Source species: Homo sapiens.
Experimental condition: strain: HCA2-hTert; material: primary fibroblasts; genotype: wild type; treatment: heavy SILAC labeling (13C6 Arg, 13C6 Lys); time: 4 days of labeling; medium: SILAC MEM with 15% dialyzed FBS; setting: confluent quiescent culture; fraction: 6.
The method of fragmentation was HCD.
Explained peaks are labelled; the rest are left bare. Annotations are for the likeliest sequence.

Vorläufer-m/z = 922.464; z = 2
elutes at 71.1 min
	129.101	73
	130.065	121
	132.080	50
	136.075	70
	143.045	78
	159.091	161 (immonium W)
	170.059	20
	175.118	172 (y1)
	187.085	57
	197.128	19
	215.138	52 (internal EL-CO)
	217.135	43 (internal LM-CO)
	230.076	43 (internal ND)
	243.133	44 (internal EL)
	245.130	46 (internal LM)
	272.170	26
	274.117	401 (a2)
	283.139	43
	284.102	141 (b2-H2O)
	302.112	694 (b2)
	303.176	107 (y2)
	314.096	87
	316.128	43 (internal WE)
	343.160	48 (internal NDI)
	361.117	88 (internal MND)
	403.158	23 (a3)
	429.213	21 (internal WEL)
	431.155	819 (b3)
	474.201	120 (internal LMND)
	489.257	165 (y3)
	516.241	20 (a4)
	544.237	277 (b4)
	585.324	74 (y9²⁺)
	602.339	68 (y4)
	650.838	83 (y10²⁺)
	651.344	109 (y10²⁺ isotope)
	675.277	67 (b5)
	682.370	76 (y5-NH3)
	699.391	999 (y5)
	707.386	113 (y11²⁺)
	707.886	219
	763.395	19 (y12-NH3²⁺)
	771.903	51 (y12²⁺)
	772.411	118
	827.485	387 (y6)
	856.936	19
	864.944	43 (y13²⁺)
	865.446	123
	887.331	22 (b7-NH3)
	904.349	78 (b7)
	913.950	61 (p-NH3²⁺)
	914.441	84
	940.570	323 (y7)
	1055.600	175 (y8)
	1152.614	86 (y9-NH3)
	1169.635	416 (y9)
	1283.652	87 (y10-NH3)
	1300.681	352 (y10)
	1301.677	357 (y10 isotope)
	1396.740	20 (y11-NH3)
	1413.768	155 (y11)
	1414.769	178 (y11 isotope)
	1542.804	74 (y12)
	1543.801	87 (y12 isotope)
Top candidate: DWELMNDIKPIWQR [99%]
Elemental formula: C84H126N22O23S; Share of listed intensity explained: 87%; Species: Homo sapiens; Observed mass: 1842.913 Da